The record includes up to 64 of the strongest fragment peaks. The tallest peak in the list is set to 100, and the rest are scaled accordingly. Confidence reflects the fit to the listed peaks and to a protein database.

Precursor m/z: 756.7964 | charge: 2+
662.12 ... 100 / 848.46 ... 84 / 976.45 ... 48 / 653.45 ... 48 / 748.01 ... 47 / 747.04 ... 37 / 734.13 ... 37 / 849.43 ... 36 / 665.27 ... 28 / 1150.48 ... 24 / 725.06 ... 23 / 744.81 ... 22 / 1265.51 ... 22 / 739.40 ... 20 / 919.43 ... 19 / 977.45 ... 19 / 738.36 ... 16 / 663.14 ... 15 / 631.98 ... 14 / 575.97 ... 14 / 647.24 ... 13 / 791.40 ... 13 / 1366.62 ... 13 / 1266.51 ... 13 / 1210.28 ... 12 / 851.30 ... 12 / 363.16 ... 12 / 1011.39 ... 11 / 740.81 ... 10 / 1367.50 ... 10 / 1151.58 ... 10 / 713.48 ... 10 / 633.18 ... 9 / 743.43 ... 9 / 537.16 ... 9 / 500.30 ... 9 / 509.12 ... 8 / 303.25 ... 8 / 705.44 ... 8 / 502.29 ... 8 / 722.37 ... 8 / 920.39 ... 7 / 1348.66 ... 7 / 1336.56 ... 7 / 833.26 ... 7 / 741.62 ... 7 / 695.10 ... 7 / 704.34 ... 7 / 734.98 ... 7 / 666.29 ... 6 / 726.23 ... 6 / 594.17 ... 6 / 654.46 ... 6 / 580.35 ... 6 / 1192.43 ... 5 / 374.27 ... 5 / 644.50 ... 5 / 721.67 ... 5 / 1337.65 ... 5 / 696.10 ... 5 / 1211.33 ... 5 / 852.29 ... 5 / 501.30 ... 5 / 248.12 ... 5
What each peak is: [(303.25, "y(3)"), (374.27, "y(4)"), (502.29, "y(5)"), (662.12, "y(6)"), (791.40, "y(7)"), (848.46, "y(8)"), (919.43, "y(9)"), (976.45, "y(10)"), (1150.48, "y(11)"), (1265.51, "y(12)"), (713.48, "y(13) 2+"), (248.12, "b(2)"), (363.16, "b(3)"), (537.16, "b(4)"), (594.17, "b(5)"), (665.27, "b(6)"), (722.37, "b(7)"), (851.30, "b(8)"), (1011.39, "b(9)"), (1210.28, "b(11)"), (1366.62, "b(13)"), (644.50, "y(6)-H2O"), (647.24, "b(6)-H2O"), (833.26, "b(8)-H2O"), (1192.43, "b(11)-H2O"), (1348.66, "b(13)-H2O"), (509.12, "a(4)"), (575.97, "y(11) 2+ or b(5)-H2O"), (748.01, "p-H2O 2+"), (663.14, "y(6) 13C"), (666.29, "b(6) 13C"), (849.43, "y(8) 13C"), (852.29, "b(8) 13C"), (920.39, "y(9) 13C"), (977.45, "y(10) 13C"), (1151.58, "y(11) 13C"), (1211.33, "b(11) 13C"), (1266.51, "y(12) 13C"), (1367.50, "b(13) 13C")]
Peptide matches: {"SC[Carbamidomethyl]DC[Propionamide]GAGEC[Carbamidomethyl]QAGVK": 0.90}
Molecular formula: C56H93N19O24S3 | Mass error: -1.4 ppm | Matched intensity: 67% | Bond coverage: 12 of 13 | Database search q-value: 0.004

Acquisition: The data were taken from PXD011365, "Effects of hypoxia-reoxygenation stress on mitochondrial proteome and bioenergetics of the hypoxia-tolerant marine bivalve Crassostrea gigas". The sample originates from Magallana gigas. Sample details: material: gill mitochondria; extract: phosphoprotein-enriched mitochondrial proteins. Digested with trypsin. The method of fragmentation was CID. MS2 resolution: low (0.5 m/z tolerance).